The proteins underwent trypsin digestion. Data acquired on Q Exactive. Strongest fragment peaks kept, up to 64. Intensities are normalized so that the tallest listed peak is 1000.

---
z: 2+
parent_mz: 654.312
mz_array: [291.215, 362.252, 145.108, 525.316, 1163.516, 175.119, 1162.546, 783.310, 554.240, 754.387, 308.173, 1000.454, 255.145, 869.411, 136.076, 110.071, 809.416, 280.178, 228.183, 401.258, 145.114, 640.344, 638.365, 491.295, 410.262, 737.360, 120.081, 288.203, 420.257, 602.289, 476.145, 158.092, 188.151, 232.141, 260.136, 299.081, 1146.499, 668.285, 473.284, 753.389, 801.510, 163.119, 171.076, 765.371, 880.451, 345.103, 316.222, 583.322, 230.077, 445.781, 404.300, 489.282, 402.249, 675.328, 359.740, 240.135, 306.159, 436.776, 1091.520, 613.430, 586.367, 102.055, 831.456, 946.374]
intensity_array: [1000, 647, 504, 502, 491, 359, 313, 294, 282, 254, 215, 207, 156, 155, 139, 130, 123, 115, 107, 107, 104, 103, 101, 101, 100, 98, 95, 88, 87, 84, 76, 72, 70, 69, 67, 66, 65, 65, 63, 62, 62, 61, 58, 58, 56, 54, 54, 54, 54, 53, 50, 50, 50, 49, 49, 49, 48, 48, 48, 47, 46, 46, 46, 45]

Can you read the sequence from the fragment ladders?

At charge 2+, a precursor m/z of 654.312 gives a neutral mass of 1306.609 Da.

y-ion series, C-terminus onward, starting at 19.018 (water plus a proton):
y1 291.215: +272.197 = K(+144.10)
y2 362.252: +71.037 = A
y3 525.316: +163.064 = Y
y4 640.344: +115.028 = D
y5 754.387: +114.043 = N
y6 869.411: +115.024 = D
y7 1000.454: +131.043 = M
Last y ion to MH+: 307.16 = Y with the terminal +144.10

b series (read from the N-terminus; start 1.007, a proton):
b1 308.173: +307.166 = Y with the terminal +144.10
b3 554.240: +246.067 = a gap (could be D + M, in either order)
b4 668.285: +114.045 = N
b5 783.310: +115.025 = D
b6 946.374: +163.064 = Y
Interval from the last b ion to the full peptide (MH+ less H2O): 343.23 = a gap (could be A + K(+144.10), in either order)

[iTRAQ4plex]-YMDNDYAK[iTRAQ4plex] matches; calculated mass 1306.611 Da.

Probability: 0.99
Fragment assignments: {"291.215": "y1", "362.252": "y2", "525.316": "y3", "640.344": "y4", "754.387": "y5", "869.411": "y6", "1000.454": "y7", "308.173": "b1", "554.240": "b3", "668.285": "b4", "783.310": "b5", "946.374": "b6", "737.360": "y5-NH3", "280.178": "a1", "230.077": "internal DN", "345.103": "internal DND", "476.145": "internal MDND", "136.076": "imm Y", "145.108": "intact tag"}